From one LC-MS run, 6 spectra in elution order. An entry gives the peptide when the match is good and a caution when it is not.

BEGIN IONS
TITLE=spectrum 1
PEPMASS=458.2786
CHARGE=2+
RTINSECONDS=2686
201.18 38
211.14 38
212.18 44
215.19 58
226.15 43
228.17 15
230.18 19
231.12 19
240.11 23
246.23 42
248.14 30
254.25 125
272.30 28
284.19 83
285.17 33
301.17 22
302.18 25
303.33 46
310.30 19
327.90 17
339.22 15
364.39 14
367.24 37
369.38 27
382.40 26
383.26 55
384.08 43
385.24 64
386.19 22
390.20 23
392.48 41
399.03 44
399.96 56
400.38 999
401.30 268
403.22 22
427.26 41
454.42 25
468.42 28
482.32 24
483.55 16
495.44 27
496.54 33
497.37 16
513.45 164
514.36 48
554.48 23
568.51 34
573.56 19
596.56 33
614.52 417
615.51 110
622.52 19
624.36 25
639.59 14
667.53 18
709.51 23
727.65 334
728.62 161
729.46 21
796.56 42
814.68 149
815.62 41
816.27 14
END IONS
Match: TSLTIPGVK (confident, 99%)
Modifications: none; Calculated mass: 914.5437 Da; Termini: one end was not made by the enzyme
Interpreted peaks:
246.23  y2
284.19  b3-H2O
303.33  y3
382.40  y4-H2O
385.24  b4-H2O
386.19  b4-H2O isotope
400.38  y4
401.30  y4 isotope
495.44  y5-H2O
513.45  y5
514.36  y5 isotope
614.52  y6
615.51  y6 isotope
709.51  y7-H2O
727.65  y7
728.62  y7 isotope
796.56  y8-H2O
814.68  y8
815.62  y8 isotope

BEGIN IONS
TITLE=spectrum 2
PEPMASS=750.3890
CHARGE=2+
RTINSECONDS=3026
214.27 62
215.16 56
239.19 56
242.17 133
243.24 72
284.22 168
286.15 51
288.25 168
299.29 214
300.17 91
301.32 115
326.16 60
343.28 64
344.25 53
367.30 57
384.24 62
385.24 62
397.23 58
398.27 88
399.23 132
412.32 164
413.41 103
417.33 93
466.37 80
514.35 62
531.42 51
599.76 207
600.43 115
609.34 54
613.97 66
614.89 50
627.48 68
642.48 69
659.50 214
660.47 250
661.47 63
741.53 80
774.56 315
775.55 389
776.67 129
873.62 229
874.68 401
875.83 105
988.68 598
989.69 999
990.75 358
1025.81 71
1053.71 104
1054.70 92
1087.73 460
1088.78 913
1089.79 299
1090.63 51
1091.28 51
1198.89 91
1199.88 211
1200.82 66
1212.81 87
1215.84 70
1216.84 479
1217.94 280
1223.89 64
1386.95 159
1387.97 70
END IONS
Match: IGIQ[Deamidated]VDVDQNEIR (possible, 50%) / IGIQVDVDQ[Deamidated]NEIR (unlikely, 30%) / IGIQVDVDQN[Deamidated]EIR (unlikely, 15%)
These differ only in where the modification sits.
Interpreted peaks (best match):
284.22  b3
288.25  y2
413.41  b4
417.33  y3
514.35  y4-NH3
531.42  y4
627.48  b6
642.48  y5-NH3
659.50  y5
741.53  prec-H2O 2+
774.56  y6
873.62  y7
988.68  y8
1087.73  y9
1212.81  b11
1216.84  y10
1217.94  y10 isotope
1386.95  y12
1387.97  y12 isotope

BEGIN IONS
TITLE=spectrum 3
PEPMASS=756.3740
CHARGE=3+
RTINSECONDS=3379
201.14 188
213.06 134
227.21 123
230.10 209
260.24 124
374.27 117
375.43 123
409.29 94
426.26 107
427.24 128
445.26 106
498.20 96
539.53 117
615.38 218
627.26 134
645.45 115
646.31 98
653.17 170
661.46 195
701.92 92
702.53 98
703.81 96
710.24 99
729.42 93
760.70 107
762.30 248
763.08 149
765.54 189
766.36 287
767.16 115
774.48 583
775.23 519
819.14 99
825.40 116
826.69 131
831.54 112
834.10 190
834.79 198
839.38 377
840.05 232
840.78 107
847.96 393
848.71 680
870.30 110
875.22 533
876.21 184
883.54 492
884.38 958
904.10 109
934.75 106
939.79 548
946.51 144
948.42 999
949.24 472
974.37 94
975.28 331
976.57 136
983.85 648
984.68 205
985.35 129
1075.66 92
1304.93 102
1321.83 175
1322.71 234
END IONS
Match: QVNIYSHHINDPEFAEALVA (possible, 60%)
Interpreted peaks:
427.24  a4
661.46  b11 2+
710.24  b12 2+
765.54  b13-H2O 2+
774.48  b13 2+
825.40  y15 2+ or b7-NH3
847.96  b14 2+
883.54  b15 2+
946.51  y9
948.42  b16 2+
983.85  b17 2+

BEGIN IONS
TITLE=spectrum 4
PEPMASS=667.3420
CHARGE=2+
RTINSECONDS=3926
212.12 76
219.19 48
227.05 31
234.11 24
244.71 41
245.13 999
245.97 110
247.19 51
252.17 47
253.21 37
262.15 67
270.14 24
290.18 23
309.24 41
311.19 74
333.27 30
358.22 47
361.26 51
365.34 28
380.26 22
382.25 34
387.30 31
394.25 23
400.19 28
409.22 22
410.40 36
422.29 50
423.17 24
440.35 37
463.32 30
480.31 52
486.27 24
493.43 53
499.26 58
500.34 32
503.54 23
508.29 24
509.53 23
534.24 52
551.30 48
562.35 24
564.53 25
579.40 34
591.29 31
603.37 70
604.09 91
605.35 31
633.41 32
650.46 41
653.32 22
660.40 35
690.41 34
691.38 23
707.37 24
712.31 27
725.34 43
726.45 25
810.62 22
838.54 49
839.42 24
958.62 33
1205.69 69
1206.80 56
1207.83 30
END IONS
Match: VFNFAAGPATLPE (confident, 99%)
Modifications: none; Calculated mass: 1332.6714 Da; Termini: one end was not made by the enzyme
Interpreted peaks:
219.19  a2
245.13  y2
247.19  b2
333.27  a3
358.22  y3
361.26  b3
480.31  a4
508.29  b4
551.30  a5
562.35  b5-NH3
579.40  b5
633.41  b6-NH3
650.46  b6
690.41  b7-NH3
707.37  b7

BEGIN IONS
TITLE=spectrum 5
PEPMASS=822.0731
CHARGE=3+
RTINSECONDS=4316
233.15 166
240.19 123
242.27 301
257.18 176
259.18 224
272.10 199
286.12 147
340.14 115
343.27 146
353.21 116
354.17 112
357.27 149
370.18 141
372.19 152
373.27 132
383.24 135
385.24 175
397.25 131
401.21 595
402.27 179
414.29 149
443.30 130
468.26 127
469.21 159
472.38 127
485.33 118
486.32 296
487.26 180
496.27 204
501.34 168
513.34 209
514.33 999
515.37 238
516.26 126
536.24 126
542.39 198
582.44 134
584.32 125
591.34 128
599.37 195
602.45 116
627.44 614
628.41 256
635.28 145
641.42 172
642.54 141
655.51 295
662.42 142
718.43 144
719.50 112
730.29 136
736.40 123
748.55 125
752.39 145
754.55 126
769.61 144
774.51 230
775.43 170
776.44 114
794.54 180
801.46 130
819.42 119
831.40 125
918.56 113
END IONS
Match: unknown

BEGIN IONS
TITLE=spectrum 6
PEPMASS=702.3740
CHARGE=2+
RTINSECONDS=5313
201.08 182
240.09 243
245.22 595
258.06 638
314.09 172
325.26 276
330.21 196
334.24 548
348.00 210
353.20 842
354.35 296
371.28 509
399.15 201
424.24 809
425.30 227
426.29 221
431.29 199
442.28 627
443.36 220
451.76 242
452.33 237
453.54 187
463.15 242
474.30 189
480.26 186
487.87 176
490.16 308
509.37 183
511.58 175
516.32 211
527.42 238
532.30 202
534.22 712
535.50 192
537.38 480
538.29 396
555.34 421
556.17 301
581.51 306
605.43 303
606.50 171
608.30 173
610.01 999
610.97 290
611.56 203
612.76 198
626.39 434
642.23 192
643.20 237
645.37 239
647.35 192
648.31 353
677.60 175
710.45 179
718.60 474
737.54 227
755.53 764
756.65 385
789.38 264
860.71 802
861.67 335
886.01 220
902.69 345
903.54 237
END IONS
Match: EQLAIAEFADALL (confident, 99%)
Modifications: none; Calculated mass: 1402.7344 Da; Termini: one end was not made by the enzyme
Interpreted peaks:
240.09  b2-H2O
245.22  y2
258.06  b2
353.20  b3-H2O
354.35  b3-H2O isotope
371.28  b3
424.24  b4-H2O
431.29  y4
442.28  b4
443.36  b4 isotope
527.42  a5
537.38  b5-H2O
555.34  b5
608.30  b6-H2O
626.39  b6
755.53  b7
756.65  b7 isotope

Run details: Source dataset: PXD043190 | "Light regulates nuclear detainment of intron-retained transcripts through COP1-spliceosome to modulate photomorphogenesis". Species sampled: Arabidopsis thaliana. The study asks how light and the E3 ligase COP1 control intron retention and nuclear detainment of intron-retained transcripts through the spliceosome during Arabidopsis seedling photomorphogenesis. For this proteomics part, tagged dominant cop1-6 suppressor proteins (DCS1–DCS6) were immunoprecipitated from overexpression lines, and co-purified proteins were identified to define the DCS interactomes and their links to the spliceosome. Immunoprecipitation of tagged DCS proteins, on-bead Lys-C/trypsin digestion, StageTip cleanup; Easy-nLC 1200 with a 35 cm C18 column, 75 min gradient; Orbitrap Eclipse DDA with HCD fragmentation and ion-trap MS2. The sample: genotype: DCS4 overexpression (Flag tag); treatment: immunoprecipitation bait DCS4 (Flag tag). Cleaved with trypsin. Spectra were acquired by HCD fragmentation. Expect fragment mass errors of up to 0.5 m/z.